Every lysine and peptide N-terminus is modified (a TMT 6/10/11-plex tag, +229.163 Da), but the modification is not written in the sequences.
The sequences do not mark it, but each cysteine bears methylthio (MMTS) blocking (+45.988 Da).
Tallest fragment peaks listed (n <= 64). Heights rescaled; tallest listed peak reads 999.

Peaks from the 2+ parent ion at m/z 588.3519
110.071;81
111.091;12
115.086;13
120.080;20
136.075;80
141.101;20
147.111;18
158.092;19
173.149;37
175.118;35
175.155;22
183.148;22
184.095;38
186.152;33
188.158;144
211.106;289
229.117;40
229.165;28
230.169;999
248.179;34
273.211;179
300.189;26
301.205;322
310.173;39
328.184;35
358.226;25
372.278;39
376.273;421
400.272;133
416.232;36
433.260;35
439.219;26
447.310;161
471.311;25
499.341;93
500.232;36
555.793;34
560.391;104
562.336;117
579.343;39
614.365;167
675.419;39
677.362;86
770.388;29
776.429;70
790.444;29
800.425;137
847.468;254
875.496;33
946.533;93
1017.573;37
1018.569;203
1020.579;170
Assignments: 376.273 y1; 562.336 y3; 677.362 y4; 776.429 y5; 875.496 y6; 301.205 b1; 400.272 b2; 499.341 b3; 614.365 b4; 800.425 b6; 273.211 a1; 372.278 a2; 579.343 precursor-H2O 2+; 230.169 cleaved tag
Ranking:
1. AVVDADK | 98%
Mods: only the fixed ones
Theoretical neutral mass: 1174.6963 Da
Mass error: -6.0 ppm
Intensity explained: 54%
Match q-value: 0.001
Neutral mass: 1174.689 Da

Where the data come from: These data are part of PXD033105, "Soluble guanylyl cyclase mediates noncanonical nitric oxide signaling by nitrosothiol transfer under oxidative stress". Species in the dataset: Mus musculus and Rattus norvegicus. The digesting enzyme was trypsin. The peptides were measured on Q Exactive HF.